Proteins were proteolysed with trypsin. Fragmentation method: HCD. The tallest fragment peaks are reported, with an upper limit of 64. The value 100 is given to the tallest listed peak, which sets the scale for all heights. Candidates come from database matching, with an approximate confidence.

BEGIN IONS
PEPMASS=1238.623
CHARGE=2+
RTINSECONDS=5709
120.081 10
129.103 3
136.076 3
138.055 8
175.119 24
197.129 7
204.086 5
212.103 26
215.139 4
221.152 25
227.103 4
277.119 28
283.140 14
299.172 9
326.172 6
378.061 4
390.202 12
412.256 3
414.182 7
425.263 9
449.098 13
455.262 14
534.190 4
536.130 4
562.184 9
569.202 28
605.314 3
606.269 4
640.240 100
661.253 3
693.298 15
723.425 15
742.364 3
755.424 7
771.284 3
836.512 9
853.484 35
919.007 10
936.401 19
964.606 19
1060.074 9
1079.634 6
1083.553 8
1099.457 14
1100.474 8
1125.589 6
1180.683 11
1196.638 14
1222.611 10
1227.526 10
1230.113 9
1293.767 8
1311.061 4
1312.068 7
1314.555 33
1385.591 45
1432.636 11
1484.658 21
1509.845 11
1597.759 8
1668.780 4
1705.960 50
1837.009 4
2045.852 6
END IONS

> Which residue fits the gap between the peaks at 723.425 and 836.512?
The residue matching the gap of 113.087 is leucine or isoleucine (L/I), residue mass 113.084.

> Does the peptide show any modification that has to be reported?
Yes, it bears cyclisation to pyroglutamate on the N-terminus.

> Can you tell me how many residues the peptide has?
Number of residues: 22.

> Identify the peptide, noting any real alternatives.
(pyro)-QDMPNAMPVSELTDKLGLQHLR
Conf.: 99%

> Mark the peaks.
y1 = 175.12, y3 = 425.26, y6 = 723.43, y7 = 836.51, y8 = 964.61, y9 = 1079.63, y10 = 1180.68, y11 = 1293.77, y13 = 1509.85, y13(2+) = 755.42, y15 = 1705.96, y15(2+) = 853.48, y16 = 1837.01, y16(2+) = 919.01, y19(2+) = 1060.07, y20(2+) = 1125.59, b5 = 569.20, b6 = 640.24, b7 = 771.28, precursor-NH3(2+) = 1230.11, internal-PV = 197.13, internal-PN = 212.10, internal-LT = 215.14, internal-PNA = 283.14, internal-GLQ = 299.17, internal-LGLQ = 412.26, internal-MPNA = 414.18

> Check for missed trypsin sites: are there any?
No cut occurred after K15, so the count is 1.

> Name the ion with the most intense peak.
The peak at m/z 640.240 is assigned to b6, which represents the first 6 residues (QDMPNA), charge 1+.

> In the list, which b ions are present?
b5, b6 and b7.